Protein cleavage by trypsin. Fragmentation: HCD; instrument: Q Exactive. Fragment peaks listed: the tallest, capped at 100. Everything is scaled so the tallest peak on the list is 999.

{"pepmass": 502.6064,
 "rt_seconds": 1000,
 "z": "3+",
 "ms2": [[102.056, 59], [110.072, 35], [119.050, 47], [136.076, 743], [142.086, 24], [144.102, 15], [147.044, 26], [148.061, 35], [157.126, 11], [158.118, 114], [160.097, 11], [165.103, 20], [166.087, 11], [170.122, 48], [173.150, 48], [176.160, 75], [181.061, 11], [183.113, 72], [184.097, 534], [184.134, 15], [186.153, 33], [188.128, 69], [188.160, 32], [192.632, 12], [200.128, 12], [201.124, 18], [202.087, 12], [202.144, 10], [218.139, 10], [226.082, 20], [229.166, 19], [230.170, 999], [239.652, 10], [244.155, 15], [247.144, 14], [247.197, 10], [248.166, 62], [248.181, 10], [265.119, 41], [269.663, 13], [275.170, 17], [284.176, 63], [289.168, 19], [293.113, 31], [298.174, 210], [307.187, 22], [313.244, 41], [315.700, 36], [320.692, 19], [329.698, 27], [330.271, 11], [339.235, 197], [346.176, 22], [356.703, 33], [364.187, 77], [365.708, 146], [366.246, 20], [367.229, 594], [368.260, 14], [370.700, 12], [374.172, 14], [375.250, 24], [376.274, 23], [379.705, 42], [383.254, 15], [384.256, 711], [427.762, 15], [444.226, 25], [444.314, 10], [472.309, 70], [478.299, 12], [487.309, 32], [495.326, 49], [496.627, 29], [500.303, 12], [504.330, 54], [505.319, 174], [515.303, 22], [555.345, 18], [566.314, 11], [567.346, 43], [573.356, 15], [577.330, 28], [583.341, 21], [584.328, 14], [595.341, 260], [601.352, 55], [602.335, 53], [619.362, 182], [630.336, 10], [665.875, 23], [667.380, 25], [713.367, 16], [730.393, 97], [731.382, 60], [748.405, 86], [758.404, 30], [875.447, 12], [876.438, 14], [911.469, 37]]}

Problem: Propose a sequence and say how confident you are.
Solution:
  (+229.16)-HK(+100.02)YENK(+229.16)E, 0.90

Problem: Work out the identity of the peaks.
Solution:
- imm(E), 102.056
- imm(H), 110.072
- imm(Y), 136.076
- y1, 148.061
- whole tag, 230.170
- y2-H2O++, 244.155
- internal YE-CO, 265.119
- b2-H2O++, 289.168
- internal YE, 293.113
- b2++, 298.174
- a1, 339.235
- b1, 367.229
- b3-H2O++, 370.700
- b3++, 379.705
- b4++, 444.226
- internal NK(+229.16)-CO, 444.314
- internal NK(+229.16), 472.309
- y2-H2O, 487.309
- y2, 505.319
- a2, 567.346
- b2-H2O, 577.330
- b2, 595.341
- y3-H2O, 601.352
- y3-NH3, 602.335
- y3, 619.362
- y4-H2O, 730.393
- y4-NH3, 731.382
- y4, 748.405
- b3, 758.404
- y5, 911.469

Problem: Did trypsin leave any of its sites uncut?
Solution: The enzyme failed to cut after K6, giving a count of 1.

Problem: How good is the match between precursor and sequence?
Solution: Calculated m/z: 502.6049; error: +3.1 ppm.

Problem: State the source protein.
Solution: Cytochrome b-c1 complex subunit 9 (Uqcr10, Q8R1I1), residues 58 to 64.